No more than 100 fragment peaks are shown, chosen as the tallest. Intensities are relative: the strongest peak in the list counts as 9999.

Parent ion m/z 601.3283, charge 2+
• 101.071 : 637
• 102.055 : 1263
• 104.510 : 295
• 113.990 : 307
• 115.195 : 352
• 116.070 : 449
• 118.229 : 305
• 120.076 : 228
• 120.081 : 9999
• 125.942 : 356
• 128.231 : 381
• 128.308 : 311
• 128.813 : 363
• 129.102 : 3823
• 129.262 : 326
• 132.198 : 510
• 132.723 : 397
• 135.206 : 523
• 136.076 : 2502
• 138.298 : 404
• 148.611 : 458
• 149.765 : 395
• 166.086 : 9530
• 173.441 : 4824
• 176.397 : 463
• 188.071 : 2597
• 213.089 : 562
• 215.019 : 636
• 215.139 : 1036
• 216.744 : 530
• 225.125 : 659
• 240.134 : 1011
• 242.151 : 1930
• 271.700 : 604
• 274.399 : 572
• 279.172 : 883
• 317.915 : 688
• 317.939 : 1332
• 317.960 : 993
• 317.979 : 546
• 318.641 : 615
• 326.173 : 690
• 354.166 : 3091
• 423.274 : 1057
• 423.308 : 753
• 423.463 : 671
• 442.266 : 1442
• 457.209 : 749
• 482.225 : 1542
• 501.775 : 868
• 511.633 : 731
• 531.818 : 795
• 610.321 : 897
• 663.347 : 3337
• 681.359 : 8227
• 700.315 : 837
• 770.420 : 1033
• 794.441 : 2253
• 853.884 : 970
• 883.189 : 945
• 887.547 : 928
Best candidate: (-17.03)-QEIQKAIELF, probability 0.98
Modifications: cyclisation to pyroglutamate on the N-terminus
Molecular formula: C56H88N12O17
Calculated monoisotopic mass: 1200.6390 Da
Precursor mass error: +2.5 ppm
Bond coverage: 7 of 9
Protein match: Glycylpeptide N-tetradecanoyltransferase 1 (NMT1, P30419)
Species: Homo sapiens
Observed mass: 1200.642 Da
Residues whose order the peaks leave open: Q1-I3
Peak assignments: 101.071 imm Q; 102.055 imm E; 120.081 imm F; 166.086 y1+; 213.089 a2+; 242.151 IQ internal; 279.172 y2+; 326.173 a3+; 354.166 b3+; 442.266 KAIE internal; 482.225 b4+; 610.321 b5+; 663.347 b6-H2O+; 681.359 b6+; 794.441 b7+

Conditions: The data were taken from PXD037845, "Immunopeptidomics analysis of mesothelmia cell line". Organism: Homo sapiens. Enzyme field: none; sample not digested. Data acquired on Orbitrap Fusion.